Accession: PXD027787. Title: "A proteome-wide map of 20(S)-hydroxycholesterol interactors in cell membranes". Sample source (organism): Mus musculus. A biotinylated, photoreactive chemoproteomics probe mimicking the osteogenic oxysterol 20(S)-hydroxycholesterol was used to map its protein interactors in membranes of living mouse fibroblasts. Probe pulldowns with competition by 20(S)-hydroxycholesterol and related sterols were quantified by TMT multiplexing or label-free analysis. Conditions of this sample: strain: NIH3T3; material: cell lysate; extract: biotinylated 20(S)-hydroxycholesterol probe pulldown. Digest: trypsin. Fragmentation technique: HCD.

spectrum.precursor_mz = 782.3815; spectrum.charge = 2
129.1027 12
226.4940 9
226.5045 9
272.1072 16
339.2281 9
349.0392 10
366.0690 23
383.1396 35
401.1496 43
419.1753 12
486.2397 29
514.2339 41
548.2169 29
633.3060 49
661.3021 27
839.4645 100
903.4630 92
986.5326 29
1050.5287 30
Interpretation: C(pyrocam)KELFPVQM(ox)EGVK
Conf.: toss-up
Observed mass: 1562.748 Da
Peak assignments:
  129.1027 y1-H2O
  272.1072 b2
  383.1396 b3-H2O
  401.1496 b3
  486.2397 a4
  514.2339 b4
  633.3060 a5
  661.3021 b5
  839.4645 y8-CH4SO
  903.4630 y8
  986.5326 y9-CH4SO
  1050.5287 y9